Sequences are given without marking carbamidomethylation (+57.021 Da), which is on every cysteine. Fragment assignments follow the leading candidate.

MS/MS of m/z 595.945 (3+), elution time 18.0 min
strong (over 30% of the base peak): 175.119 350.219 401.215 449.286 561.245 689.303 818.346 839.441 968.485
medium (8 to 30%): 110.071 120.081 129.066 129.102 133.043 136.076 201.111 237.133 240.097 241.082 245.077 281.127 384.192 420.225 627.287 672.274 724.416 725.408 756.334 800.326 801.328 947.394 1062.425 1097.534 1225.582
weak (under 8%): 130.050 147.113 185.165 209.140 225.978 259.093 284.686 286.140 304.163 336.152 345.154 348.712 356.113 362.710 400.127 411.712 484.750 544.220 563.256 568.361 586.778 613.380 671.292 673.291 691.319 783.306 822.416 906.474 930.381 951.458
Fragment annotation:
- immonium H, 110.071
- immonium F, 120.081
- immonium C(cam), 133.043
- y1, 175.119
- a2, 185.165
- y3²⁺, 201.111
- int(VH-CO), 209.140
- int(VH), 237.133
- int(EE-H2O), 241.082
- int(DE), 245.077
- int(EE), 259.093
- y4²⁺, 281.127
- y2, 304.163
- y5-H2O²⁺, 336.152
- y5²⁺, 345.154
- b3, 350.219
- b6²⁺, 362.710
- y3-NH3, 384.192
- y3, 401.215
- b7-NH3²⁺, 411.712
- b7²⁺, 420.225
- b4, 449.286
- b8²⁺, 484.750
- y4-NH3, 544.220
- y4, 561.245
- y5-H2O, 671.292
- y5-NH3, 672.274
- y5, 689.303
- b6, 724.416
- y6-H2O, 800.326
- y6-NH3, 801.328
- y6, 818.346
- b7-NH3, 822.416
- b7, 839.441
- y7, 947.394
- b8-NH3, 951.458
- b8, 968.485
- y8, 1062.425
- b9, 1097.534
- b10, 1225.582
Putative IDs:
- LVHVFQDEEQCPER [99%]
Modified residues: only the fixed ones
Calculated mass: 1784.8152 Da
Bonds covered: 10 of 13
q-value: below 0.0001
Source protein: C1GALT1 specific chaperone 1 (C1GALT1C1, A0A2U9C6Z0)
Residues whose order the peaks leave open: L1-H3, F5-Q6

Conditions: Species: Scophthalmus maximus. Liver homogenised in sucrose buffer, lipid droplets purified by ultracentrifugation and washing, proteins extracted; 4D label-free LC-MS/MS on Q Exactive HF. The sample: material: liver lipid droplets; time: 48 hours post-injection; treatment: PBS injection (control). enzyme=trypsin. Instrument: Q Exactive HF, HCD.